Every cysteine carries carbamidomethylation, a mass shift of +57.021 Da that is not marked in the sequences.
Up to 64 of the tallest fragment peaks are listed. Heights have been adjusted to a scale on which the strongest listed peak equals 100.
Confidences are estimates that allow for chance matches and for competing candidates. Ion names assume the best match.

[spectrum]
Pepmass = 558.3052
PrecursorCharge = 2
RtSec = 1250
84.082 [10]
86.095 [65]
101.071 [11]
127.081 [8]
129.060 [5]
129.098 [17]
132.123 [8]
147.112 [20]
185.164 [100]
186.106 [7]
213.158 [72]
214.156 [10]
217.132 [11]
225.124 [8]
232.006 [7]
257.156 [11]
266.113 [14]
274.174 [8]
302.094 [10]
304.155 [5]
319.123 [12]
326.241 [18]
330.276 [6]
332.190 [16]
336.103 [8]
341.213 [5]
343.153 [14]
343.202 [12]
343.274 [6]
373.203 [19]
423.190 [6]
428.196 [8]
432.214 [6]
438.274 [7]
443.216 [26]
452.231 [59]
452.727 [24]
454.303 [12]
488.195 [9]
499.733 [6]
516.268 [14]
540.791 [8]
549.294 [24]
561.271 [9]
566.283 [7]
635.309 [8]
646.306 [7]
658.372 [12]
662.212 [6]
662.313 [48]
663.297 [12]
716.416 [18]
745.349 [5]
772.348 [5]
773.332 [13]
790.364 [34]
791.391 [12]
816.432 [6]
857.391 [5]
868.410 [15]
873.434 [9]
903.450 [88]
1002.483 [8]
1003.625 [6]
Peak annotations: y1 = 147.112; y3 = 332.190; y5 = 561.271; y6 = 662.313; y7 = 790.364; y8 = 903.450; y8^2+ = 452.231; b2 = 213.158; b3 = 326.241; b4 = 454.303; y7-H2O = 772.348; y7-NH3 = 773.332; y8-H2O^2+ = 443.216; a2 = 185.164; p-H2O^2+ = 549.294; L/I immonium = 86.095; Q immonium = 101.071
Peptide call: IVIQTNDGQK [secure, 99%]
PTMs: none | Elemental formula: C47H82N14O17 | Calculated mass: 1114.5982 Da | Intensity explained: 58% | Backbone bonds with an ion: 6 of 9 | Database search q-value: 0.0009 | Observed mass: 1114.596 Da | Termini: one end was not made by the enzyme

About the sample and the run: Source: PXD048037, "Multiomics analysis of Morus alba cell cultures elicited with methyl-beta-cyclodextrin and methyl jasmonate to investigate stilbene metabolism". Organism(s): Morus alba. Peptides were generated by digestion with trypsin. For these measurements the instrument was 6550 iFunnel Q-TOF LC/MS and fragmentation was done by CID.